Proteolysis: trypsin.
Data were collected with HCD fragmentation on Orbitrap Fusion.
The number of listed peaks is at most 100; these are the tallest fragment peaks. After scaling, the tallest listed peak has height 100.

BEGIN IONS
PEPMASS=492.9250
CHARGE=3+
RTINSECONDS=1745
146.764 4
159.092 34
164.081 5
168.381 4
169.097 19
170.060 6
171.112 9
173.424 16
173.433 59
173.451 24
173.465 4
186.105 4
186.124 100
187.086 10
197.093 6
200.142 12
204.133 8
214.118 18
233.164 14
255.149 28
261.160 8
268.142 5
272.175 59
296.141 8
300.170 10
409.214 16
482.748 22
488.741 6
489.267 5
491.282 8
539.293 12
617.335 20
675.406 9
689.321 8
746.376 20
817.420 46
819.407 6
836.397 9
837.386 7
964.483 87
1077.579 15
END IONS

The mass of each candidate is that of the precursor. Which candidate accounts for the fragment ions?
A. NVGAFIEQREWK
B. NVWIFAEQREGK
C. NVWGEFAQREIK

Answer: B (NVWIFAEQREGK).

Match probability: 0.99
Peak assignments:
y_2 +GK	204.133
y_5 +QRE	617.335
y_6 +E	746.376
y_7 +A	817.420
y_7²⁺	409.214
y_8 +F	964.483
y_8²⁺	482.748
y_9 +I	1077.579
y_9²⁺	539.293
b_2 +NV	214.118
y_5-H2O²⁺	300.170
b_2-NH3	197.093
a_2	186.124
int IF-CO	233.164
int IF	261.160
immonium W	159.092